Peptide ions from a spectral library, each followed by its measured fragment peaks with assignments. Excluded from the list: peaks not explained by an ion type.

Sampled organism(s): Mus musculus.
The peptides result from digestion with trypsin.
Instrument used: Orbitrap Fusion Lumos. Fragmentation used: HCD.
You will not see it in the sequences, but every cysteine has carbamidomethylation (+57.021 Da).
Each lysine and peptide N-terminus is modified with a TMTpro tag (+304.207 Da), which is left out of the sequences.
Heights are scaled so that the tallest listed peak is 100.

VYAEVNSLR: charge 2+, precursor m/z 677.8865
136.076|24 (Y immonium)
175.119|70 (y1)
288.203|21 (y2)
305.215|66 (cleaved tag)
376.288|38 (a1)
404.283|57 (b1)
472.254|20 (y4-NH3)
567.345|28 (b2)
588.345|40 (y5)
638.382|37 (b3)
767.426|79 (b4)
788.427|21 (y7)
866.493|31 (b5)
951.489|100 (y8)
Conf.: confident, 99%

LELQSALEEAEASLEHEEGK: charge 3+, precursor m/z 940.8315
110.071|27 (H immonium)
201.087|19 (internal-EA)
201.123|20 (internal-SL)
267.109|37 (internal-EH)
305.215|47 (cleaved tag)
418.302|22 (b1)
451.318|38 (y1)
452.249|63 (y5^2)
508.342|54 (y2)
547.341|44 (b2)
637.385|73 (y3)
660.428|29 (b3)
748.416|32 (y4-H2O)
766.429|65 (y4)
788.482|46 (b4)
875.519|38 (b5)
903.487|63 (y5)
946.553|100 (b6)
1032.530|42 (y6)
1059.642|41 (b7)
1188.668|29 (b8)
Conf.: confident, 99%

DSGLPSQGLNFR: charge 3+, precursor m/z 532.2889
157.097|12 (internal-PS-CO)
175.119|9 (y1)
185.092|9 (internal-PS)
295.140|6 (internal-PSQ-H2O)
305.215|17 (cleaved tag)
313.151|5 (internal-PSQ)
322.188|7 (y2)
420.241|9 (b1)
436.231|6 (y3)
459.743|16 (y8^2)
507.274|9 (b2)
536.299|7 (a3)
546.285|6 (b3-H2O)
549.316|6 (y4)
564.295|100 (b3)
606.337|45 (y5)
649.385|48 (a4)
677.380|62 (b4)
717.366|10 (y6-NH3)
734.397|38 (y6)
803.417|6 (y7-H2O)
804.404|5 (y7-NH3)
821.427|63 (y7)
900.469|8 (y8-H2O)
918.481|41 (y8)
Conf.: confident, 99%

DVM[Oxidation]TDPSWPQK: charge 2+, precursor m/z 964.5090
159.092|6 (W immonium)
305.215|11 (cleaved tag)
392.246|4 (a1)
420.242|33 (b1)
451.320|32 (y1)
491.316|20 (a2)
519.311|18 (b2)
579.379|5 (y2)
602.344|7 (b3-CH4SO)
666.347|5 (b3)
676.432|100 (y3)
703.397|5 (b4-CH4SO)
818.423|50 (b5-CH4SO)
862.511|15 (y4)
864.411|4 (b5-H2O)
882.422|22 (b5)
932.511|18 (y5-NH3)
1002.504|7 (b7-CH4SO)
1046.597|42 (y6)
1066.507|7 (b7)
1161.618|5 (y7)
1188.587|6 (b8-CH4SO)
Conf.: confident, 99%

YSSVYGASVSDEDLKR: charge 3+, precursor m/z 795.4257
136.076|61 (Y immonium)
175.119|68 (y1)
305.215|40 (cleaved tag)
360.756|55 (y3^2)
418.270|13 (y4^2)
440.282|35 (a1)
468.277|65 (b1)
482.791|45 (y5^2)
555.310|27 (b2)
590.396|11 (y2-NH3)
614.345|12 (a3)
624.331|24 (b3-H2O)
642.341|67 (b3)
713.416|30 (a4)
720.506|48 (y3)
723.402|17 (b4-H2O)
740.900|13 (y11^2)
741.410|100 (b4)
789.756|22 (prec-NH3^3)
822.435|21 (y12^2)
904.473|32 (b5)
958.995|14 (y15^2)
959.501|28 (y15^2 isotope)
961.494|24 (b6)
964.574|41 (y5)
1032.533|16 (b7)
1101.563|17 (b8-H2O)
1119.564|13 (b8)
1120.567|14 (b8 isotope)
1166.635|42 (y7)
1265.707|20 (y8)
1352.737|25 (y9)
1353.740|29 (y9 isotope)
1423.774|14 (y10)
1480.793|43 (y11)
1643.857|36 (y12)
1644.867|46 (y12 isotope)
Conf.: confident, 99%